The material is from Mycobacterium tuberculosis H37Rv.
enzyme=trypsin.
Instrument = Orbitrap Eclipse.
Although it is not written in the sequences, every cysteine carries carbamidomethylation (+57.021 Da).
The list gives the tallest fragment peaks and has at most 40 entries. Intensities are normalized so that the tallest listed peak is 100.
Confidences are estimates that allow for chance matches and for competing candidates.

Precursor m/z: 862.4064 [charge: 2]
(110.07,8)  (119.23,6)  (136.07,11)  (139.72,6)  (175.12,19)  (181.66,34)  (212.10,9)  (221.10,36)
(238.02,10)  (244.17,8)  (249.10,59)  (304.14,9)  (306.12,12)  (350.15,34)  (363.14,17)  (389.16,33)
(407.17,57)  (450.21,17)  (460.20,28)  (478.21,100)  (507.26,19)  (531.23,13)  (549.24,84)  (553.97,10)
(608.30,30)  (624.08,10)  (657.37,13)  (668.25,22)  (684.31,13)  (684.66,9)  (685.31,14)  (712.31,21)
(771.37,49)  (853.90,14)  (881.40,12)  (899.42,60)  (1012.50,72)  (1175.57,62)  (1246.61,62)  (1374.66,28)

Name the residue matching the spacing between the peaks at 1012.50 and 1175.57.
The match is tyrosine (Y): gap 163.07, residue mass 163.06.

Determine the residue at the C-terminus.
Arginine (R).

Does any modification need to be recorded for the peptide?
Yes, the following: cyclisation to pyroglutamate on the N-terminus.

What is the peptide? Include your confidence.
(-17.03)-QHTGAAYLQYTSGSTR
Estimated probability: 99%

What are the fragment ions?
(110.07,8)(imm. H)  (119.23,6)(unknown)  (136.07,11)(imm. Y)  (139.72,6)(unknown)  (175.12,19)(y1)  (181.66,34)(unknown)  (212.10,9)(unknown)  (221.10,36)(a2)
(238.02,10)(unknown)  (244.17,8)(unknown)  (249.10,59)(b2)  (304.14,9)(unknown)  (306.12,12)(unknown)  (350.15,34)(b3)  (363.14,17)(unknown)  (389.16,33)(b4-H2O)
(407.17,57)(b4)  (450.21,17)(a5)  (460.20,28)(b5-H2O)  (478.21,100)(b5)  (507.26,19)(y5)  (531.23,13)(b6-H2O)  (549.24,84)(b6)  (553.97,10)(unknown)
(608.30,30)(y6)  (624.08,10)(unknown)  (657.37,13)(unknown)  (668.25,22)(unknown)  (684.31,13)(a7)  (684.66,9)(unknown)  (685.31,14)(unknown)  (712.31,21)(b7)
(771.37,49)(y7)  (853.90,14)(parent-NH3++)  (881.40,12)(unknown)  (899.42,60)(y8)  (1012.50,72)(y9)  (1175.57,62)(y10)  (1246.61,62)(y11)  (1374.66,28)(y13)

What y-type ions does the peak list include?
y1, y5, y6, y7, y8, y9, y10, y11 and y13.